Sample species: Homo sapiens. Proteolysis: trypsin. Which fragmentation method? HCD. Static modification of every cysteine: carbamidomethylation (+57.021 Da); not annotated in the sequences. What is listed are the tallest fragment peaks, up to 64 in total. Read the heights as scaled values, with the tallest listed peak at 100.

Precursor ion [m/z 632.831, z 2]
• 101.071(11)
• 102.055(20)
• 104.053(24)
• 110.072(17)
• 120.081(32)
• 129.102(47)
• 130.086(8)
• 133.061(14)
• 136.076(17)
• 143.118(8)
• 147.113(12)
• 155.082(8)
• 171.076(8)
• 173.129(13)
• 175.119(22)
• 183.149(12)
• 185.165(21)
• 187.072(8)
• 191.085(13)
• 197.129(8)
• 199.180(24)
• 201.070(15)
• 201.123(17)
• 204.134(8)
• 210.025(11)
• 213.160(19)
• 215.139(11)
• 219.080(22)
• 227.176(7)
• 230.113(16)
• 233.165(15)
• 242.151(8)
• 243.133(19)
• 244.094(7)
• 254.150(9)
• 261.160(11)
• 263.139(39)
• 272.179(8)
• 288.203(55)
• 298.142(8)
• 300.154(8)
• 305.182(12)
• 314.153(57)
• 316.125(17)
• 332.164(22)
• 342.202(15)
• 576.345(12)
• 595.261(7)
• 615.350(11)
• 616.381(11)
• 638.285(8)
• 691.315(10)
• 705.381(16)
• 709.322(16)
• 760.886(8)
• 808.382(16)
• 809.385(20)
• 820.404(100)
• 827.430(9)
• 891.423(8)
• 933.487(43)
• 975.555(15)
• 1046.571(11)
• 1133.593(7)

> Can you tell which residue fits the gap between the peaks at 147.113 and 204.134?
The distance between the peaks is 57.021, which fits the residue mass of glycine (G), 57.021.

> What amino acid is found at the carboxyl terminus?
K, that is, lysine.

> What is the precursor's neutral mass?
That works out to 1263.647 Da: (m/z − 1.00728) × 2.

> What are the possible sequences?
MSLIN(+0.98)EGTLTGK
Confidence in the match: probable, 90%

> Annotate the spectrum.
102.06 immonium E, 104.05 immonium M, 129.10 y1-H2O, 130.09 y1-NH3, 147.11 y1, 191.09 a2, 201.07 b2-H2O, 204.13 y2, 219.08 b2, 305.18 y3, 314.15 b3-H2O, 332.16 b3, 342.20 int. LIN(+0.98), 705.38 y7, 820.40 y8, 933.49 y9, 1046.57 y10